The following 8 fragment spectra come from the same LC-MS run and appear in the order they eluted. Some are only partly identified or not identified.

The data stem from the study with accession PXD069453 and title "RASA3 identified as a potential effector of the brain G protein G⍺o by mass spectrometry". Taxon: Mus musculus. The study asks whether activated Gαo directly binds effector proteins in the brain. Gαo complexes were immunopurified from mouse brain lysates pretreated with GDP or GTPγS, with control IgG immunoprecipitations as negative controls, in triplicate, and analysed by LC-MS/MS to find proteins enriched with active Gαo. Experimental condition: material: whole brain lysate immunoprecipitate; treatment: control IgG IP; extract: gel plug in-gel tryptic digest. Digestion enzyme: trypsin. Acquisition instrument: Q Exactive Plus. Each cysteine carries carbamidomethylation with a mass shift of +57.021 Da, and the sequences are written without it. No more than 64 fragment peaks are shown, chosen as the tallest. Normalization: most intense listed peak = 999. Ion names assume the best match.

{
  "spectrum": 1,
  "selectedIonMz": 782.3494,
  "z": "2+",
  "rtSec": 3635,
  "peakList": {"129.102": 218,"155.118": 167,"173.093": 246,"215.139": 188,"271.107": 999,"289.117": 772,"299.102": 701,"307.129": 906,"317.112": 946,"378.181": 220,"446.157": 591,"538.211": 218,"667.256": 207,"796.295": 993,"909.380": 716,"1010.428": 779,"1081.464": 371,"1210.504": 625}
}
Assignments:
* 538.211 = y4
* 667.256 = y5
* 909.380 = y7
* 129.102 = y1-H2O
Interpretation: NVPEDVELEDM[+15.9949]EK with an M+1 precursor (fairly confident, 90%)
Modifications: oxidation on M11; Explained intensity: 14%

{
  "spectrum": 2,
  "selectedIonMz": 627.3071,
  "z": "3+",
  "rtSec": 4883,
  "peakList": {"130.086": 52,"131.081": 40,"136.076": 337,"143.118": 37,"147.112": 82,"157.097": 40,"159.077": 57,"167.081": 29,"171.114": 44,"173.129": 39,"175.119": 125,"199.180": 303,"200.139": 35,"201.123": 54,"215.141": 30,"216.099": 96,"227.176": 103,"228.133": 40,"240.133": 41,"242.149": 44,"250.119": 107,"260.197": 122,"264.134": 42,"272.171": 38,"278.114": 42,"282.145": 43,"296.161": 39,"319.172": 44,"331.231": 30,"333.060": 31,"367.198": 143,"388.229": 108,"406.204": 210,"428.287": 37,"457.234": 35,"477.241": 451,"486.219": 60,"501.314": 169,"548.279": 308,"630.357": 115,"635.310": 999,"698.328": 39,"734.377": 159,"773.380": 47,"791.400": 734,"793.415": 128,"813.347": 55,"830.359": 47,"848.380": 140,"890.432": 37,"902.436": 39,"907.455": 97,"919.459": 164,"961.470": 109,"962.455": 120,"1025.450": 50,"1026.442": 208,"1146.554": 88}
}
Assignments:
* 175.119 = y1
* 319.172 = y3
* 406.204 = y4
* 477.241 = y5
* 548.279 = y6
* 635.310 = y7
* 734.377 = y8
* 791.400 = y9
* 919.459 = y10
* 486.219 = b4
* 848.380 = b7
* 961.470 = b8
* 902.436 = y10-NH3
* 282.145 = b2-H2O
* 131.081 = int(SA-CO)
* 157.097 = int(GV)
* 159.077 = int(SA)
* 200.139 = int(NL-CO)
* 216.099 = int(TN)
* 228.133 = int(NL)
* 242.149 = int(LQ)
Interpretation: [+42.0106]-EKGEFTNLQGVSAASSGR (fairly confident, 85%)
Modifications: acetylation on the N-terminus; Explained intensity: 56%

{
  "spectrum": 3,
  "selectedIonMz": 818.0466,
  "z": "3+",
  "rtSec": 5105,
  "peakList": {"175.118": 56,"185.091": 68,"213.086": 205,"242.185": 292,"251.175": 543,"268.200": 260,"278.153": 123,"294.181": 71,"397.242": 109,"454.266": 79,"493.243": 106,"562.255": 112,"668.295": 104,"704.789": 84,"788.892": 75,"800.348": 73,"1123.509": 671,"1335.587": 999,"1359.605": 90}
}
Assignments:
* 294.181 = y2
* 278.153 = y4^2+
* 493.243 = y7^2+
* 1123.509 = b9
* 562.255 = b9^2+
Interpretation: EMMRVVDDFNNNMLWFNFK with an M+2 precursor (doubtful, 25%) or LIGHRQRSYCSPQACSCSQR with an M+1 precursor (doubtful, 10%)

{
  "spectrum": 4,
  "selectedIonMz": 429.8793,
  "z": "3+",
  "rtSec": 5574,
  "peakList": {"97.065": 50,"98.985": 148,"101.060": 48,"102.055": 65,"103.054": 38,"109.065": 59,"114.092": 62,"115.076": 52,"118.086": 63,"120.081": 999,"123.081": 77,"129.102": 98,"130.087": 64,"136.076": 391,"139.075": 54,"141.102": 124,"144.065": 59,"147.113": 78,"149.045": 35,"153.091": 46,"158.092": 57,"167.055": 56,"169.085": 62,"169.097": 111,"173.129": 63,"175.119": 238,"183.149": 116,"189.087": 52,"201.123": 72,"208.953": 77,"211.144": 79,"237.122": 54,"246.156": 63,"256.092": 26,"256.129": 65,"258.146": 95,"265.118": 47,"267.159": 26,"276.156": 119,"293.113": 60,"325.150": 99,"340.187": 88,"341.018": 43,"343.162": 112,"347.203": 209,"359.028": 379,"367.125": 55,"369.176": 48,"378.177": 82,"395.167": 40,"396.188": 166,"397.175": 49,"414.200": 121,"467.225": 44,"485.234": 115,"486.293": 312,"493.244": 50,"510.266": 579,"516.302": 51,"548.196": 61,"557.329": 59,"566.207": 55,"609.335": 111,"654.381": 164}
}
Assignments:
* 175.119 = y1
* 246.156 = y2
* 347.203 = y3
* 510.266 = y4
* 609.335 = y5
* 566.207 = b5
* 158.092 = y1-NH3
* 493.244 = y4-NH3
* 256.092 = b3-H2O
* 548.196 = b5-H2O
* 102.055 = immonium E
* 136.076 = immonium Y
Interpretation: N[+0.9840]GTYELVYTAR (fairly confident, 95%)
Modifications: deamidation on N1; Explained intensity: 26%

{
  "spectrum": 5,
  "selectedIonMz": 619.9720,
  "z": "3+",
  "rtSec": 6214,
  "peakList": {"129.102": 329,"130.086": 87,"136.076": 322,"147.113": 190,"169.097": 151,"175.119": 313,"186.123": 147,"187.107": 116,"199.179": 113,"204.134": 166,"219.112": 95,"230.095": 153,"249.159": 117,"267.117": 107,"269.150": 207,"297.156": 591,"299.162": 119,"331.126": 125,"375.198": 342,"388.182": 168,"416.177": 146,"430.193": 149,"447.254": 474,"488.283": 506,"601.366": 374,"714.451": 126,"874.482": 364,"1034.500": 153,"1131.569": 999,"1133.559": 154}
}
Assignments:
* 175.119 = y1
* 375.198 = y3
* 488.283 = y4
* 601.366 = y5
* 714.451 = y6
* 874.482 = y7
* 1131.569 = y9
* 187.107 = b2
* 430.193 = b5
* 169.097 = b2-H2O
* 297.156 = int(PAQ)
* 331.126 = int(SDGA)
Interpretation: VSDGAPAQPCCLLIAER with an M+1 precursor (confident, 99%)
Modifications: only the fixed ones; Explained intensity: 56%

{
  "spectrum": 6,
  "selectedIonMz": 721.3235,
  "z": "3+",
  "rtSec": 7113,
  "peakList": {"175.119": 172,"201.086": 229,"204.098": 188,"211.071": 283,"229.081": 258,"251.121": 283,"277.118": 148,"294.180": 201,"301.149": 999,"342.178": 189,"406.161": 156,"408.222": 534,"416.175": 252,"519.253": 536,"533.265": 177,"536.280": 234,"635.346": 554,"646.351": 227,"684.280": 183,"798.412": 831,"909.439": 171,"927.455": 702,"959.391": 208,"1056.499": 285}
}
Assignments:
* 294.180 = y2
* 408.222 = y3
* 536.280 = y4
* 635.346 = y5
* 798.412 = y6
* 927.455 = y7
* 1056.499 = y8
* 229.081 = b2
* 959.391 = b8
* 519.253 = y4-NH3
* 909.439 = y7-H2O
* 211.071 = b2-H2O
* 684.280 = b6-H2O
* 201.086 = a2
* 277.118 = int(FE)
* 342.178 = int(VQN)
* 406.161 = int(FEE)
Interpretation: [+42.0106]-ADETKDEQFEEYVQNFK (fairly confident, 85%)
Modifications: acetylation on the N-terminus; Explained intensity: 71%

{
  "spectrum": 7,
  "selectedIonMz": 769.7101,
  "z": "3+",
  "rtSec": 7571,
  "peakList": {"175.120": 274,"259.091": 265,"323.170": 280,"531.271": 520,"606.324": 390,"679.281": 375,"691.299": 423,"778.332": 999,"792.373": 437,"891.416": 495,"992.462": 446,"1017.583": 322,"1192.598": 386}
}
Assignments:
* 175.120 = y1
* 531.271 = y4
* 691.299 = y5
* 778.332 = y6
* 891.416 = y7
* 992.462 = y8
* 1192.598 = y10
* 679.281 = b5
* 792.373 = b6
* 323.170 = int(PPQ)
Interpretation: CLQNYIPPQSLTLSCPVCR with an M+1 precursor (confident, 99%)
Modifications: only the fixed ones; Explained intensity: 83%

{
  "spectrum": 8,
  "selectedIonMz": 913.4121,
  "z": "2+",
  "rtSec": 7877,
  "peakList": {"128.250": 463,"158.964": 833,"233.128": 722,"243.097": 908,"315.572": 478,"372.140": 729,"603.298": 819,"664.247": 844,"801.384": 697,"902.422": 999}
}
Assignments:
* 801.384 = y7
* 902.422 = y8
* 243.097 = b2
* 372.140 = b3
* 664.247 = b5
Interpretation: [+42.0106]-AEEYEFLTPMEEAPK (tentative, 40%)